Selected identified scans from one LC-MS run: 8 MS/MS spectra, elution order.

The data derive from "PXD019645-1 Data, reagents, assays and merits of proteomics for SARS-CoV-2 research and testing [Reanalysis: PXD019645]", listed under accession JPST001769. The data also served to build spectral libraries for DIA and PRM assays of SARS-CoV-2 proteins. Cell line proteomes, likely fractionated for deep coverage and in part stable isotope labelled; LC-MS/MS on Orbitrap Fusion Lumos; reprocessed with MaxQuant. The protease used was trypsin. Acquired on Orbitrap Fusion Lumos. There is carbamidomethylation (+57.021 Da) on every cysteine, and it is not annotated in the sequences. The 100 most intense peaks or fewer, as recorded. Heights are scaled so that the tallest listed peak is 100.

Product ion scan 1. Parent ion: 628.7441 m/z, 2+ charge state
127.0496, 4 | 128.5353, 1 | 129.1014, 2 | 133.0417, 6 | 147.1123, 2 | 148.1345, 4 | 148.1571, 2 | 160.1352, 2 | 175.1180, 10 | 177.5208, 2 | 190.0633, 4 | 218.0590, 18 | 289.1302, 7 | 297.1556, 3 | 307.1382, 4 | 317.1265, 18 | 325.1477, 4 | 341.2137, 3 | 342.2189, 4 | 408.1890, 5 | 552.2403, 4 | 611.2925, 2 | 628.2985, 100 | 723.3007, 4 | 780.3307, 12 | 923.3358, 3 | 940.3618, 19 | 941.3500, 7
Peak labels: 147.1123 = y1, 307.1382 = y2, 408.1890 = y3, 552.2403 = y5, 723.3007 = y7, 780.3307 = y8, 940.3618 = y9, 218.0590 = b2, 317.1265 = b3, 129.1014 = y1-H2O, 923.3358 = y9-NH3, 133.0417 = a1, 190.0633 = a2, 289.1302 = a3
Peptide: CGVCGGNGSTCK 99%

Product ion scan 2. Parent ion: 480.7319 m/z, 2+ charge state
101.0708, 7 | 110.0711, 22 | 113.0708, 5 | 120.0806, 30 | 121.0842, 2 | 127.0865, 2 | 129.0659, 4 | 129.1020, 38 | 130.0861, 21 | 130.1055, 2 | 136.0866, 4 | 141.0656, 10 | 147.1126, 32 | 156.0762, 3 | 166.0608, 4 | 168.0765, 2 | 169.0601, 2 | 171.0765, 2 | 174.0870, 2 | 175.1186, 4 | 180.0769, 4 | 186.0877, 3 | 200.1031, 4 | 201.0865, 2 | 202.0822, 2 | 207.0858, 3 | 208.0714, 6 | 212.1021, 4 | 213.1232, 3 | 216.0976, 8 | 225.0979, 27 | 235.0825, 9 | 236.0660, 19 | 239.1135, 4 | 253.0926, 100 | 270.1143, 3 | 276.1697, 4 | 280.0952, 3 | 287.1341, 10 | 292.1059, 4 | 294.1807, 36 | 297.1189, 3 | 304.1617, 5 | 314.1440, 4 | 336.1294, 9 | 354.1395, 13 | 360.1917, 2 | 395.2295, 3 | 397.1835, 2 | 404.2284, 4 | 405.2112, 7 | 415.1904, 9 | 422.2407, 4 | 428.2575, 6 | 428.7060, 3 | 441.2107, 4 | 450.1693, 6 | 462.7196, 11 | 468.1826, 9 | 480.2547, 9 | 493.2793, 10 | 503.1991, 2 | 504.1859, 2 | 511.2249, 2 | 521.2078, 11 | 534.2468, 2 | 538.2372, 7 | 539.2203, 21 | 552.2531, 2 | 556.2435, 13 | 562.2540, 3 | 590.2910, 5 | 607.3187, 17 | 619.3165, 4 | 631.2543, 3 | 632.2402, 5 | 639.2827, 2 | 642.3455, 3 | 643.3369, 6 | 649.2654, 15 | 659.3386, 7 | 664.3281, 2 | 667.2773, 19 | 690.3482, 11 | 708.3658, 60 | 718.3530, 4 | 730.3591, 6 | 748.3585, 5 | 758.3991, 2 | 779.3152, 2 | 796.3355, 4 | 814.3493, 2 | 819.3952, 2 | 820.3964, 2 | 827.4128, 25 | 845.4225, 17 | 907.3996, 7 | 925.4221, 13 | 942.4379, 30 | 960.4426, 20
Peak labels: 147.1126 = y1, 294.1807 = y2, 422.2407 = y3, 493.2793 = y4, 607.3187 = y5, 304.1617 = y5 2+, 708.3658 = y6, 845.4225 = y7, 253.0926 = b2, 354.1395 = b3, 468.1826 = b4, 539.2203 = b5, 270.1143 = b5 2+, 667.2773 = b6, 814.3493 = b7, 129.1020 = y1-H2O, 130.0861 = y1-NH3, 276.1697 = y2-H2O, 404.2284 = y3-H2O, 405.2112 = y3-NH3, 590.2910 = y5-NH3, 827.4128 = y7-H2O, 235.0825 = b2-H2O, 336.1294 = b3-H2O, 450.1693 = b4-H2O, 521.2078 = b5-H2O, 649.2654 = b6-H2O, 796.3355 = b7-H2O, 225.0979 = a2, 511.2249 = a5, 639.2827 = a6, 186.0877 = int. NA, 200.1031 = int. AQ, 216.0976 = int. TN, 239.1135 = int. HT, 287.1341 = int. TNA, 314.1440 = int. NAQ, 415.1904 = int. TNAQ, 101.0708 = Q immonium, 110.0711 = H immonium, 120.0806 = F immonium, 121.0842 = F immonium M+1, 130.1055 = y1-H2O M+1
Peptide: DHTNAQFK 99%

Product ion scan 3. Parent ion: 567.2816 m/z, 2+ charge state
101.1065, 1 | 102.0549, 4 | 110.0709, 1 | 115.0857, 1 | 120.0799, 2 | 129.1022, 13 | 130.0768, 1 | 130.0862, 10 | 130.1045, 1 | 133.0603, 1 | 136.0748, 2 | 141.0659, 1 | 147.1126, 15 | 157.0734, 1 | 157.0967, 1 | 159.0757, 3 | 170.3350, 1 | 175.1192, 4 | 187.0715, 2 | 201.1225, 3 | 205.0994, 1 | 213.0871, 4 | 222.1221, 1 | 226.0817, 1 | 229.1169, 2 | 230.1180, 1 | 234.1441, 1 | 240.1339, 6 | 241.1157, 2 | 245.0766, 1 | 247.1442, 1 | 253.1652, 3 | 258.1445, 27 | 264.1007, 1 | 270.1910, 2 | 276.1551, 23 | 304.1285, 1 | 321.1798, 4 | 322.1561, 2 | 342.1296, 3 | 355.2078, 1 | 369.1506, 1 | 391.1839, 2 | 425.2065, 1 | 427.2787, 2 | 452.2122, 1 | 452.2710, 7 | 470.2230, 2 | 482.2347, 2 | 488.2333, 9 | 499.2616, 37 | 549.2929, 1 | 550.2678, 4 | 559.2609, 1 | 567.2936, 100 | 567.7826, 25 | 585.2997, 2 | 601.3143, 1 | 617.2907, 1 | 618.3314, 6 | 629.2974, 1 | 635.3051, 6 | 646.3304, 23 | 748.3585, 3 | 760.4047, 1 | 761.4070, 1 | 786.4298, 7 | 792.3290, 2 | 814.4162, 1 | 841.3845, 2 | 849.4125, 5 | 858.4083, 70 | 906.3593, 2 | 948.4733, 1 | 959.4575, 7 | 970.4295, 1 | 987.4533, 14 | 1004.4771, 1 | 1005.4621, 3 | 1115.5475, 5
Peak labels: 147.1126 = y1, 276.1551 = y2, 391.1839 = y3, 488.2333 = y4, 635.3051 = y5, 270.1910 = b2, 499.2616 = b4, 646.3304 = b5, 858.4083 = b7, 987.4533 = b8, 129.1022 = y1-H2O, 130.0862 = y1-NH3, 258.1445 = y2-H2O, 470.2230 = y4-H2O, 617.2907 = y5-H2O, 253.1652 = b2-NH3, 482.2347 = b4-NH3, 629.2974 = b5-NH3, 841.3845 = b7-NH3, 970.4295 = b8-NH3, 618.3314 = a5, 959.4575 = a8, 213.0871 = int. PD, 245.0766 = int. DE, 342.1296 = int. PDE, 101.1065 = K immonium, 102.0549 = E immonium, 120.0799 = F immonium, 130.1045 = y1-H2O M+1
Peptide: LRNDFPDEK 99%

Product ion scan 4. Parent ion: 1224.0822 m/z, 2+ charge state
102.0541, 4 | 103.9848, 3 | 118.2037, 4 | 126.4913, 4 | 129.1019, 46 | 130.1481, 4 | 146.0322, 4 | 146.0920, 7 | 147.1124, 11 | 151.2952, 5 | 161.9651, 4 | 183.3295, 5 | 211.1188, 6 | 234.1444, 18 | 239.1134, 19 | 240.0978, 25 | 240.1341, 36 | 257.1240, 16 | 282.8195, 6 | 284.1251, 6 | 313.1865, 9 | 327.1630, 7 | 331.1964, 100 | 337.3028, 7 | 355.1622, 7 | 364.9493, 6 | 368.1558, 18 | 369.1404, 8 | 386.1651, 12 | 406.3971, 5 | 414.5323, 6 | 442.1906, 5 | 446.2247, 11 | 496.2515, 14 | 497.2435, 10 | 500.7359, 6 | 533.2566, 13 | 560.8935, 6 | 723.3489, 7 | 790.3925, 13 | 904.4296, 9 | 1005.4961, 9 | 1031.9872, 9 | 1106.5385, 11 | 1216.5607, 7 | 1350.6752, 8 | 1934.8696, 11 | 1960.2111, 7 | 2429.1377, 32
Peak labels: 147.1124 = y1, 234.1444 = y2, 331.1964 = y3, 446.2247 = y4, 533.2566 = y5, 790.3925 = y8, 904.4296 = y9, 1106.5385 = y11, 257.1240 = b2, 386.1651 = b3, 129.1019 = y1-H2O, 313.1865 = y3-H2O, 239.1134 = b2-H2O, 240.0978 = b2-NH3, 368.1558 = b3-H2O, 369.1404 = b3-NH3, 496.2515 = b4-H2O, 284.1251 = int. PEG, 355.1622 = int. PEGA, 102.0541 = E immonium
Peptide: QQEKPEGAETTAATTNGSLSDPSK 90%

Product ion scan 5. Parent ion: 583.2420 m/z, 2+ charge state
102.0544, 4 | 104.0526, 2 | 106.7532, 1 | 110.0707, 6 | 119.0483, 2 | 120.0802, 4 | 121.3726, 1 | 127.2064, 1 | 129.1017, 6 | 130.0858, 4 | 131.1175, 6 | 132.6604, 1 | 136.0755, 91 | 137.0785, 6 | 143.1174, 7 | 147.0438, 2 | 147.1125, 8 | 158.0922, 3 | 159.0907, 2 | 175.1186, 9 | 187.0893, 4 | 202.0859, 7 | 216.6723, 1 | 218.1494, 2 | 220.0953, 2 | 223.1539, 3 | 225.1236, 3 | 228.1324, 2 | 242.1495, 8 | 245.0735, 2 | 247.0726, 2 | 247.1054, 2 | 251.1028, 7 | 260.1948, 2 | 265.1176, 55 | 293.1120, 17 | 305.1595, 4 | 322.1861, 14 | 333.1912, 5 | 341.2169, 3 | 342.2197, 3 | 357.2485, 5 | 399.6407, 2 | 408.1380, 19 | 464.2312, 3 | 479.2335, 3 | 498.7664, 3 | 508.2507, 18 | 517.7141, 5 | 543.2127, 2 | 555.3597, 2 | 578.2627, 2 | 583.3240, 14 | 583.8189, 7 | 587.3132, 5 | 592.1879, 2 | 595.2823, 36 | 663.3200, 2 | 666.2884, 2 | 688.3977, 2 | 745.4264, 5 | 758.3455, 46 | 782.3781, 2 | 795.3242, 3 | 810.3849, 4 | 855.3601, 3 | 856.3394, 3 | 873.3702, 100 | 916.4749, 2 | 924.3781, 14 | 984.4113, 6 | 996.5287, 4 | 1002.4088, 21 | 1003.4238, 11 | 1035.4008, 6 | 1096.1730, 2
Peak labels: 175.1186 = y1, 322.1861 = y2, 508.2507 = y4, 595.2823 = y5, 758.3455 = y6, 873.3702 = y7, 1002.4088 = y8, 293.1120 = b2, 408.1380 = b3, 158.0922 = y1-NH3, 305.1595 = y2-NH3, 855.3601 = y7-H2O, 856.3394 = y7-NH3, 984.4113 = y8-H2O, 265.1176 = a2, 245.0735 = int. ED, 251.1028 = int. YS, 102.0544 = E immonium, 120.0802 = F immonium, 136.0755 = Y immonium, 137.0785 = Y immonium M+1
Peptide: YEDYSGEFR 99%

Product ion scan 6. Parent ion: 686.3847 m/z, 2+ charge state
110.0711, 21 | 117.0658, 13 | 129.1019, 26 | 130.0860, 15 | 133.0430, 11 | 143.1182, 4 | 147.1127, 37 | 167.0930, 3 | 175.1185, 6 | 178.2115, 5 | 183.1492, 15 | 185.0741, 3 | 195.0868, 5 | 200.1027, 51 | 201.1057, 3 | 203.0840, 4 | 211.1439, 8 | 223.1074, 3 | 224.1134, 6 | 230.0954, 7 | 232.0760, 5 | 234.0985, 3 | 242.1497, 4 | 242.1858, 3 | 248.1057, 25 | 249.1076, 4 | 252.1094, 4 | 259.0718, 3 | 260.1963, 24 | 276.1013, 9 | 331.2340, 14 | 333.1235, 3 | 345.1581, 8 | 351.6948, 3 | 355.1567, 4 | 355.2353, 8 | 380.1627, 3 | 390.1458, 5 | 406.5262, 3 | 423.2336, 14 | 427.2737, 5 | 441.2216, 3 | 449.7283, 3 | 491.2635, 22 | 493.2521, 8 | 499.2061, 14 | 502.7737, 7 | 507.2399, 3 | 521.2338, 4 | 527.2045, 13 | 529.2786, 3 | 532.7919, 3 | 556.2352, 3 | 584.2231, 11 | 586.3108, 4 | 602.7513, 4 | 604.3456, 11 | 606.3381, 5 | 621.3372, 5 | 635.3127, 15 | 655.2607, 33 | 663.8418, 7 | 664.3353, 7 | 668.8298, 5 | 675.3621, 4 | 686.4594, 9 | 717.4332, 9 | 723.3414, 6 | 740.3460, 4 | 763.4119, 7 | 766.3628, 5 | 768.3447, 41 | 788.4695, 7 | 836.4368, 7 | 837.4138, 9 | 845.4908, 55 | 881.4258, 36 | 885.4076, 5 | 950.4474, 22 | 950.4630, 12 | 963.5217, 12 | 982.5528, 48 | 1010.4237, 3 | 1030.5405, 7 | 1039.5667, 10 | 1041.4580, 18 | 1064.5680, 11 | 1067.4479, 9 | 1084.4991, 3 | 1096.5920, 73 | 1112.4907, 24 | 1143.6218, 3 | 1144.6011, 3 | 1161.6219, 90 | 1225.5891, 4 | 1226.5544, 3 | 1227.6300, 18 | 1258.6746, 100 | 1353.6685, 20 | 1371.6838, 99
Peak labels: 175.1185 = y1, 423.2336 = y3, 635.3127 = y5, 763.4119 = y6, 963.5217 = y8, 1064.5680 = y9, 532.7919 = y9 2+, 1161.6219 = y10, 1258.6746 = y11, 211.1439 = b2, 521.2338 = y4-NH3, 1143.6218 = y10-H2O, 1144.6011 = y10-NH3, 183.1492 = a2
Peptide: LPPTSLKPDTFR 99%

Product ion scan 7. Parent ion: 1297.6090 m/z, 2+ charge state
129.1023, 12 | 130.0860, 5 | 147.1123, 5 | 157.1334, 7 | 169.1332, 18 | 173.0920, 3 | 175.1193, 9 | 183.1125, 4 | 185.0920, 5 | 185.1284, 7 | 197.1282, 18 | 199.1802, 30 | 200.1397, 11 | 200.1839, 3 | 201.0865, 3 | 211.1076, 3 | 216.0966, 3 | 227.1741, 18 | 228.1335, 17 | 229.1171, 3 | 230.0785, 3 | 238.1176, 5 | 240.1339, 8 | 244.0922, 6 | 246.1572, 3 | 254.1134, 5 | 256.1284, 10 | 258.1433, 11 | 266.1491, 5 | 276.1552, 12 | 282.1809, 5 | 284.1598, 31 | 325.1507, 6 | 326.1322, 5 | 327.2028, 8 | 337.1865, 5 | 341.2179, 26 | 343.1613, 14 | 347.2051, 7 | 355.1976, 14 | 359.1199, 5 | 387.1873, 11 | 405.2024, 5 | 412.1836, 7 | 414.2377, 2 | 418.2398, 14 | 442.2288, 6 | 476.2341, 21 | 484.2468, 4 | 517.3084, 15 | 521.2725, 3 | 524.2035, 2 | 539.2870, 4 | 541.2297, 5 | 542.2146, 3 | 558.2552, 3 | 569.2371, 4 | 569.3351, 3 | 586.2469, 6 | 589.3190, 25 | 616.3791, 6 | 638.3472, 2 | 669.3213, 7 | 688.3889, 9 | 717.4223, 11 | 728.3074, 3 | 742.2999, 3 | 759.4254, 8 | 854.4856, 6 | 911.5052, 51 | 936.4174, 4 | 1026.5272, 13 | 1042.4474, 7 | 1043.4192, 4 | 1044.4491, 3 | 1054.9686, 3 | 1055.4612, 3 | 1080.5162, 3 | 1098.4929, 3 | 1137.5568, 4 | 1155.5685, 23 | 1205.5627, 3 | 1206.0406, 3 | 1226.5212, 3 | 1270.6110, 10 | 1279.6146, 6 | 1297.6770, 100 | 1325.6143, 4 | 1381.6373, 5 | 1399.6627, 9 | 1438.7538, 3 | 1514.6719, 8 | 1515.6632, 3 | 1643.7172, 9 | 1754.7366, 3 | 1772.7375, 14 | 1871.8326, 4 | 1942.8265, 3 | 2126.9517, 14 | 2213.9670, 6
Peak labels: 175.1193 = y1, 246.1572 = y2, 347.2051 = y3, 418.2398 = y4, 517.3084 = y5, 616.3791 = y6, 717.4223 = y7, 854.4856 = y8, 911.5052 = y9, 1026.5272 = y10, 1155.5685 = y11, 1270.6110 = y12, 1399.6627 = y13, 1514.6719 = y14, 1643.7172 = y15, 1772.7375 = y16, 1871.8326 = y17, 936.4174 = y17 2+, 1942.8265 = y18, 2126.9517 = y20, 2213.9670 = y21, 1205.5627 = y23 2+, 185.1284 = b2, 282.1809 = b3, 1137.5568 = y11-H2O, 1381.6373 = y13-H2O, 1754.7366 = y16-H2O, 1054.9686 = y20-H2O 2+, 1098.4929 = y21-H2O 2+, 157.1334 = a2, 238.1176 = int. PSA-H2O, 240.1339 = int. SAV-H2O, 256.1284 = int. PSA, 258.1433 = int. SAV, 266.1491 = int. PVS-H2O, 284.1598 = int. PVS, 343.1613 = int. SPSA, 355.1976 = int. PSAV, 387.1873 = int. SAVE, 1055.4612 = y20-H2O 2+ M+1, 1515.6632 = y14 M+1
Peptide: AIPVSPSAVEEDEDEDGHTVVATAR 99%

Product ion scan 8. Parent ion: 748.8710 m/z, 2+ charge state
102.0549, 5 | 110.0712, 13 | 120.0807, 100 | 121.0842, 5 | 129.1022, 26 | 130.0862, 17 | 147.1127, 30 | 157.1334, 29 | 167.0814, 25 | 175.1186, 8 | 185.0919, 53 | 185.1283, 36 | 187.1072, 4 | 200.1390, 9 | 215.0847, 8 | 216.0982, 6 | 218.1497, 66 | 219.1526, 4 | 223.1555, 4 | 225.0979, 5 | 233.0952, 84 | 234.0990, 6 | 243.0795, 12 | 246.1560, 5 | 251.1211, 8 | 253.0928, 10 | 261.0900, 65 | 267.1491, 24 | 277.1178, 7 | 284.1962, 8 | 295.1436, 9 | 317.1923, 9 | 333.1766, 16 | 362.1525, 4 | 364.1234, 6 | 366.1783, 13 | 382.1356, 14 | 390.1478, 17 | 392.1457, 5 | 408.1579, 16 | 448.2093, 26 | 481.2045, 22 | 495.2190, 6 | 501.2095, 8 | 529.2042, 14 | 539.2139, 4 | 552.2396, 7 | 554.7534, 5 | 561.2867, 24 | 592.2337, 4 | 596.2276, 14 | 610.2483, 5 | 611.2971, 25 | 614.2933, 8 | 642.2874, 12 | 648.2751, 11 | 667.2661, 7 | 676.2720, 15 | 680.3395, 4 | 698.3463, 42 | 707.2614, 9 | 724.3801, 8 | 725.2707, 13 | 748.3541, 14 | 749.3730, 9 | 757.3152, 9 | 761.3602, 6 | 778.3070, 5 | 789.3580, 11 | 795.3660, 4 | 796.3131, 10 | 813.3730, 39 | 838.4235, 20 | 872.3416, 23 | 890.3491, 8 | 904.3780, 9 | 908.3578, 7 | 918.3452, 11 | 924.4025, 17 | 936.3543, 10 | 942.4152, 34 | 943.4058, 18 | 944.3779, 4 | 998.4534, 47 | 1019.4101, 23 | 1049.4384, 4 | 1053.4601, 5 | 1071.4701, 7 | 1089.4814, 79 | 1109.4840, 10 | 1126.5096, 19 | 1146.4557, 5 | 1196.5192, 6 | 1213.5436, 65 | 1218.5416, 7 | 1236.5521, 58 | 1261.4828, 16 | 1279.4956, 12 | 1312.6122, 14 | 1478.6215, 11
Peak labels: 175.1186 = y1, 246.1560 = y2, 317.1923 = y3, 611.2971 = y5, 724.3801 = y6, 838.4235 = y7, 998.4534 = y8, 1126.5096 = y9, 1213.5436 = y10, 1312.6122 = y11, 185.1283 = b2, 284.1962 = b3, 1109.4840 = y9-NH3, 1196.5192 = y10-NH3, 642.2874 = b6-NH3, 157.1334 = a2
Peptide: ALVSQCNLYMAAR 99%